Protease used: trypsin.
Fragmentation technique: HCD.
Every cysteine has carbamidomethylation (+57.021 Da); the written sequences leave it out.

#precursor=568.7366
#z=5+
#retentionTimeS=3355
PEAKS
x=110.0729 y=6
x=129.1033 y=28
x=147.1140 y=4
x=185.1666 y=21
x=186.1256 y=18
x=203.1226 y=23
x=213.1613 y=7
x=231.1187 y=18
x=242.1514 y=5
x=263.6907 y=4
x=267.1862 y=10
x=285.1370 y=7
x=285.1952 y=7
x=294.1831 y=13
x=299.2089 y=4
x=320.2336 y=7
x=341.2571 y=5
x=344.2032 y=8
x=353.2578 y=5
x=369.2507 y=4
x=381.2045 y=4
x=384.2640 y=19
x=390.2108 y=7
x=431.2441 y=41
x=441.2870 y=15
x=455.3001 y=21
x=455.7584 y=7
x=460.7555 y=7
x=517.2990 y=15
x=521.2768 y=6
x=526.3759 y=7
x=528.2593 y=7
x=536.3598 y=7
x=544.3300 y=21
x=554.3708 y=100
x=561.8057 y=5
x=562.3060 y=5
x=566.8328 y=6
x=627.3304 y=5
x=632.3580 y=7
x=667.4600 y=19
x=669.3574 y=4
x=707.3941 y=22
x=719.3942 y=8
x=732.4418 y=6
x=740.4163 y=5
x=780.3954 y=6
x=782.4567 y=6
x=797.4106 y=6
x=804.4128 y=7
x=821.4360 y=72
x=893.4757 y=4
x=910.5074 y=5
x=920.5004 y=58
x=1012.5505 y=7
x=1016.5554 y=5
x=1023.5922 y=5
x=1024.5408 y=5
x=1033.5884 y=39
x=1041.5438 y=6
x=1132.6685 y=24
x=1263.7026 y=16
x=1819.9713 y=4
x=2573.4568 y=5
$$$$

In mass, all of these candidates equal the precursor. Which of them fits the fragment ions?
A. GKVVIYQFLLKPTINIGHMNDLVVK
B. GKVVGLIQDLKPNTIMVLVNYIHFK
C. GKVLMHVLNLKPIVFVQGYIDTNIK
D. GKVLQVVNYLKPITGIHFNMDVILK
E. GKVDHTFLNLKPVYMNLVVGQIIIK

B, peptide GKVVGLIQDLKPNTIMVLVNYIHFK. Number of matched b and y ions: 5 for A, 21 for B, 3 for C, 3 for D and 3 for E.

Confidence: 99%
What each peak is: 110.0729: imm. H, 129.1033: y1-H2O+, 147.1140: y1+, 185.1666: internal-VL-CO, 186.1256: b2+, 203.1226: internal-MV-CO, 213.1613: internal-VL, 231.1187: internal-MV, 242.1514: internal-IQ, 267.1862: b3-H2O+, 285.1370: internal-HF, 285.1952: b3+, 294.1831: y2+, 344.2032: internal-IMV, 369.2507: internal-VVGL, 384.2640: b4+, 431.2441: y3+, 441.2870: b5+, 460.7555: y7++, 517.2990: y8++, 526.3759: a6+, 528.2593: internal-NYIH, 536.3598: b6-H2O+, 544.3300: y4+, 554.3708: b6+, 566.8328: y9++, 632.3580: y10++, 667.4600: b7+, 707.3941: y5+, 732.4418: b14++, 804.4128: y6-NH3+, 821.4360: y6+, 920.5004: y7+, 1016.5554: y8-NH3+, 1033.5884: y8+, 1132.6685: y9+, 1263.7026: y10+